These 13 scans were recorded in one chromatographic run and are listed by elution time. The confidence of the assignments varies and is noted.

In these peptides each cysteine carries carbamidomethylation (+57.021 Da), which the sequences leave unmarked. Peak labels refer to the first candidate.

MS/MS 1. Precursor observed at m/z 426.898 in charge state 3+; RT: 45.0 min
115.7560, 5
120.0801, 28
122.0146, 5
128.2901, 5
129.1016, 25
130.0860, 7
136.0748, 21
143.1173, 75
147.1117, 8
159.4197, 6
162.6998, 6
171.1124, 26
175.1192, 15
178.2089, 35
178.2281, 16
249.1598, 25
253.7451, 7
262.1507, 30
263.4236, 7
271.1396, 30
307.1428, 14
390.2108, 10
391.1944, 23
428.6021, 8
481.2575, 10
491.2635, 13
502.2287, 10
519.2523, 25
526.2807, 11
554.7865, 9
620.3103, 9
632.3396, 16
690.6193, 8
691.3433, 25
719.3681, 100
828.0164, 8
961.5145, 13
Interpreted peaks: 175.12 y1 +R | 262.15 y2 +S | 391.19 y3 +E | 519.25 y4 +Q | 632.34 y5 +L | 719.37 y6 +S | 961.51 y7 +K[GG] | 481.26 y7^2 | 554.79 y8^2 +F | 171.11 b2 +AV | 502.23 y4-NH3 | 143.12 a2 | 390.21 internal-FK[GG] | 120.08 immonium F
Ranking: {"AVFK[GG]SLQESR": "high"}

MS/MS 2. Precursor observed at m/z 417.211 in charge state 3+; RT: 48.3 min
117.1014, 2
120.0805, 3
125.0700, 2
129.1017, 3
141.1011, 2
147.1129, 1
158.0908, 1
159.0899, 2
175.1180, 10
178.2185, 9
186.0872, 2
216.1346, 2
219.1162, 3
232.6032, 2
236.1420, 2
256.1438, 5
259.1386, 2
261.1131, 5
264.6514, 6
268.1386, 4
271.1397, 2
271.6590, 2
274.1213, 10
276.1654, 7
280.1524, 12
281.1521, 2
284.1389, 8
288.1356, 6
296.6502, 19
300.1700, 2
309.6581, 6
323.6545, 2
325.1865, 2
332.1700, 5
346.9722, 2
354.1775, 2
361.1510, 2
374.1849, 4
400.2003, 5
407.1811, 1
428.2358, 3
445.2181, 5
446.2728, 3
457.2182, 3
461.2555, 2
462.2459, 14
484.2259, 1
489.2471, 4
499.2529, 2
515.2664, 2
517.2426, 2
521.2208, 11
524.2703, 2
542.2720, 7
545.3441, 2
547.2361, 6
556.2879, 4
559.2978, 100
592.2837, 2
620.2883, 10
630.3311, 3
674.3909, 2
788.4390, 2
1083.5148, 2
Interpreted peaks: 175.12 y1 +R | 276.17 y2 +T | 462.25 y3 +W | 559.30 y4 +P | 280.15 y4^2 | 630.33 y5 +A | 374.18 b2 +MK[GG] | 521.22 b3 +M[Oxidation] | 261.11 b3^2 | 620.29 b4 +V | 158.09 y1-NH3 | 259.14 y2-NH3 | 445.22 y3-NH3 | 542.27 y4-NH3 | 457.22 b3-CH4SO | 556.29 b4-CH4SO | 256.14 internal-PW-CO | 284.14 internal-PW | 288.14 internal-WT | 489.25 internal-K[GG]M[Oxidation]V | 159.09 immonium W
Ranking: {"MK[GG]M[Oxidation]VAPWTR": "high"}

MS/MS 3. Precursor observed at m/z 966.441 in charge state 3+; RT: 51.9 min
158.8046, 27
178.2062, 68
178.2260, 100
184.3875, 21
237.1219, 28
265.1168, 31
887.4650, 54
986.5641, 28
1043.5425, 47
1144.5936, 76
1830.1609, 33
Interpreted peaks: 887.47 y8 | 1043.54 y10 +GV | 1144.59 y11 +T | 265.12 b2 +TY | 237.12 a2
Ranking: {"TYASTEQEQDAEENGVTGVSGPGK[GG]EAK picked at isotope +1": "low"}

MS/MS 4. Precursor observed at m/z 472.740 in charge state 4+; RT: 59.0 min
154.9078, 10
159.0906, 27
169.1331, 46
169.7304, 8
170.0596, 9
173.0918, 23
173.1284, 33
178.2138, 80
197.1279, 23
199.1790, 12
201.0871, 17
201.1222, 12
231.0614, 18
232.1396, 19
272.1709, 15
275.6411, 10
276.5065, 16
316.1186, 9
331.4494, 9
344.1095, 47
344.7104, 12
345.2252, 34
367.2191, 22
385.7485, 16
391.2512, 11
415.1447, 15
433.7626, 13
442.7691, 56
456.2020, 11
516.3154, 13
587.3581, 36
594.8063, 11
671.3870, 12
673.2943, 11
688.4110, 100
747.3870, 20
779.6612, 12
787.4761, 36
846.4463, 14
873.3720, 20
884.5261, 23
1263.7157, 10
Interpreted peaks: 232.14 y2 +GR | 345.23 y3 +L | 587.36 y4 +K[GG] | 688.41 y5 +T | 344.71 y5^2 | 787.48 y6 +V | 884.53 y7 +P | 442.77 y7^2 | 201.09 b2 +AE | 316.12 b3 +D | 873.37 b6 +K[GG]EW | 671.39 y5-NH3 | 433.76 y7-H2O^2 | 173.09 a2 | 169.13 internal-PV-CO | 173.13 internal-VT-CO | 197.13 internal-PV | 201.12 internal-VT | 673.29 internal-DK[GG]EW | 159.09 immonium W
Ranking: {"AEDK[GG]EWMPVTK[GG]LGR": "fairly high"}

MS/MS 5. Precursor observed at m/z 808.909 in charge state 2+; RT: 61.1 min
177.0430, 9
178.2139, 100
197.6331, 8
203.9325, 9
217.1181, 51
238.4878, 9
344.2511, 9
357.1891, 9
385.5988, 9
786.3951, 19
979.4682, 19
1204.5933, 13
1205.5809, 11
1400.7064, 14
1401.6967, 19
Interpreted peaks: 217.12 y2 +PT | 357.19 b3 +GGK[GG] | 979.47 b9 | 1204.59 b11 +PQ | 1400.71 b13 +PV
Ranking: {"GGK[GG]PEPPAMPQPVPT": "fairly high"}

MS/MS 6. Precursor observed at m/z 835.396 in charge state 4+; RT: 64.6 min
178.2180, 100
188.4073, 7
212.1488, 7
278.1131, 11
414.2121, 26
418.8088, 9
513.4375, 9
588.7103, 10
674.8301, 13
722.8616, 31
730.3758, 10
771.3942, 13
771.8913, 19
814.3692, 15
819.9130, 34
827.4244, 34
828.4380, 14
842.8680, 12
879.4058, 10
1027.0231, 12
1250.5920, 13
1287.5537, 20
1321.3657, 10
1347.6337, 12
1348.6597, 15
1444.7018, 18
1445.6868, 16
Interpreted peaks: 730.38 y5 | 827.42 y6 +P | 414.21 y6^2 | 1250.59 y9 +PYY | 1347.63 y10 +P | 1444.70 y11 +P | 722.86 y11^2 | 771.39 y12^2 +P | 819.91 y13^2 +P | 1348.66 y22^2 | 278.11 b2 +YN | 1287.55 b11 | 1445.69 y24-NH3^2 | 771.89 y12^2 iso1
Ranking: {"YNPGNPHNVYMPTSQPPPPPYYPPEDK[GG]K": "medium", "YNPGNPHNVYMPTSQPPPPPYYPPEDKK[GG]": "very low"}

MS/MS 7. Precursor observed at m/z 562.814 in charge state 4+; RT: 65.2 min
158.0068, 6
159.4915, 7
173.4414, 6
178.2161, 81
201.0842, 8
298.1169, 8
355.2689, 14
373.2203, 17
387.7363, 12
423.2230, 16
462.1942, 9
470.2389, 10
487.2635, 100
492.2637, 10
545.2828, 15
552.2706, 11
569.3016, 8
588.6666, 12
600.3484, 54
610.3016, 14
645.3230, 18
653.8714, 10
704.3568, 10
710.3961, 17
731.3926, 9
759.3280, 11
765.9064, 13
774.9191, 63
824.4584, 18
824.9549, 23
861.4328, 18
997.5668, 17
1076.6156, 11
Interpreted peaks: 373.22 y3 +TPR | 487.26 y4 +N | 600.35 y5 +I | 355.27 b3 +KLL | 997.57 b8 | 710.40 b12^2 | 774.92 b13^2 +E | 824.46 b14^2 +V | 470.24 y4-NH3 | 1076.62 b9-H2O | 765.91 b13-H2O^2 | 423.22 internal-PPID | 552.27 internal-PPIDE | 824.95 b14^2 iso1
Ranking: {"KLLSK[GG]EPSPPIDEVINTPR picked at isotope +1": "low", "K[GG]LLSKEPSPPIDEVINTPR picked at isotope +1": "very low"}

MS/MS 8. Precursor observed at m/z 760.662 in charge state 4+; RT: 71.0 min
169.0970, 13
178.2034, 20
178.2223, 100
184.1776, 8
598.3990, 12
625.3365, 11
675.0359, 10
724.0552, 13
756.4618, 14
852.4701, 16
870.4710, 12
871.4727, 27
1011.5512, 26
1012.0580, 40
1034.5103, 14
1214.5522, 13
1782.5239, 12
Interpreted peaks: 598.40 y6 | 756.46 y8 +AS | 1011.55 y20^2 | 870.47 b8 | 852.47 b8-H2O | 871.47 b8 iso1 | 1012.06 y20^2 iso1
Ranking: {"NLKEQGVTFPAIGSQAAEQAK[GG]ASPALVAK picked at isotope +1": "low"}

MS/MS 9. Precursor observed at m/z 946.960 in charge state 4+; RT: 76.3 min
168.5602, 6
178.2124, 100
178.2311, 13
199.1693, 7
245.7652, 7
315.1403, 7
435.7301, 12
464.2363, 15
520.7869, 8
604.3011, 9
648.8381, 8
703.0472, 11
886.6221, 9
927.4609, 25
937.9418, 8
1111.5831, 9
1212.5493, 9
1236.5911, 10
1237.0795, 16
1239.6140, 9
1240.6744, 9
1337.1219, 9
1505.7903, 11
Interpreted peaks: 1212.55 y10 | 1337.12 y23^2 | 435.73 b10^2 | 927.46 b11 +G | 464.24 b11^2 | 520.79 b12^2 +I | 1111.58 b13 +A | 648.84 b15-NH3^2
Ranking: {"RAAAASAAEAGIATTGTEDSDDALLK[GG]M[Oxidation]TISQQEFGR picked at isotope +1": "low"}

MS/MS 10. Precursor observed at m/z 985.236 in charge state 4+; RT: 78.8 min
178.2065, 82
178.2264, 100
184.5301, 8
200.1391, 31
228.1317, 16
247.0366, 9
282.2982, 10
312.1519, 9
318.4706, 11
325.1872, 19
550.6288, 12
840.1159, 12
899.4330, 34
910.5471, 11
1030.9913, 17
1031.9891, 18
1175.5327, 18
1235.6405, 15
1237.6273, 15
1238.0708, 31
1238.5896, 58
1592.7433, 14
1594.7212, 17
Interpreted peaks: 899.43 y8 | 1175.53 y10 +FE | 1238.07 y23^2 | 228.13 b2 +QV | 325.19 b3 +P | 200.14 a2
Ranking: {"QVPLNPDLNQTK[GG]PGNFPSLAVSSNEFEPSNSHMVK picked at isotope +1": "low"}

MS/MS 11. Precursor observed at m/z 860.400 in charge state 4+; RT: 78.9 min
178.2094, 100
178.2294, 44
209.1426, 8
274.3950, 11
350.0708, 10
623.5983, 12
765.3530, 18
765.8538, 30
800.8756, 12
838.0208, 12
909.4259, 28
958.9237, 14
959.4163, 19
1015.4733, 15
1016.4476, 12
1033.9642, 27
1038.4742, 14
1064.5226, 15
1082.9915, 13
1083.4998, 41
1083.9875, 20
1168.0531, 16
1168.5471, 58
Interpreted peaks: 765.35 y12^2 | 958.92 y16^2 | 1015.47 y17^2 +I | 909.43 b8 | 1038.47 b9 +E | 765.85 y12^2 iso1
Ranking: {"DIDHETVVEEQIIGENSPPDYSEYMTGK[GG]K picked at isotope +1": "low", "DIDHETVVEEQIIGENSPPDYSEYMTGKK[GG] picked at isotope +1": "very low"}

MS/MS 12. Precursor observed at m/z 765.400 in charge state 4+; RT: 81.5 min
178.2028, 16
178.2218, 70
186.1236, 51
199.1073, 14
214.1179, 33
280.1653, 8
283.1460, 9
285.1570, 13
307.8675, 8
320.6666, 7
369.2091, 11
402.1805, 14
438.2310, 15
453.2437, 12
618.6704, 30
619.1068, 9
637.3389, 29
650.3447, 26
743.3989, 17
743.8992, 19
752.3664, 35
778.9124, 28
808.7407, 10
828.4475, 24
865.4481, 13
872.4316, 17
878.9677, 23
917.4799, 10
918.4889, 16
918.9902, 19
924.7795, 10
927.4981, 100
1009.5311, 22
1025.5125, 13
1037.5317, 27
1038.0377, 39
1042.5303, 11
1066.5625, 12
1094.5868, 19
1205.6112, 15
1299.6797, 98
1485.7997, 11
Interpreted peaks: 637.34 y4 | 752.37 y5 +N[Deamidated] | 865.45 y6 +I | 1299.68 y10 | 650.34 y10^2 | 1485.80 y12 +SV | 743.40 y12^2 | 778.91 y13^2 +A | 828.45 y14^2 +V | 878.97 y15^2 +T | 927.50 y16^2 +P | 618.67 y16^3 | 1037.53 y18^2 +GY | 214.12 b2 +NV | 285.16 b3 +A | 872.43 b8 | 1042.53 b10 +IG | 1205.61 b11 +Y | 918.49 y16-H2O^2 | 918.99 y16-NH3^2 | 453.24 b5-H2O | 1025.51 b10-NH3 | 186.12 a2 | 199.11 internal-PT | 402.18 internal-CLQ | 743.90 y12^2 iso1 | 1038.04 y18^2 iso1
Ranking: {"NVASVCLQIGYPTVASVPHSIIN[Deamidated]GYK[GG]R": "low"}

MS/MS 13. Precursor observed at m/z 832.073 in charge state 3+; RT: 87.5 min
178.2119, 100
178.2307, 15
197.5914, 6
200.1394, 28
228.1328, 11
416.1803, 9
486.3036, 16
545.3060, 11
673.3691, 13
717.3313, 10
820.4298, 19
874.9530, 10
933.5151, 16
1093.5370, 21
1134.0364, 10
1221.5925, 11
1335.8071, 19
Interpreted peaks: 545.31 y4 | 673.37 y5 +Q | 820.43 y6 +F | 933.52 y7 +L | 1093.54 y8 +C | 1221.59 y9 +Q | 228.13 b2 +NL | 200.14 a2
Ranking: {"NLTENK[GG]ESELQCLFQQIER picked at isotope +1": "fairly high"}

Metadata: The sample was taken from Homo sapiens. Experimental condition: strain: HEK293T; material: cells; extract: K-ε-GG ubiquitin remnant peptide enrichment. The enzyme used for digestion was trypsin. Setup: Orbitrap Fusion Lumos, HCD.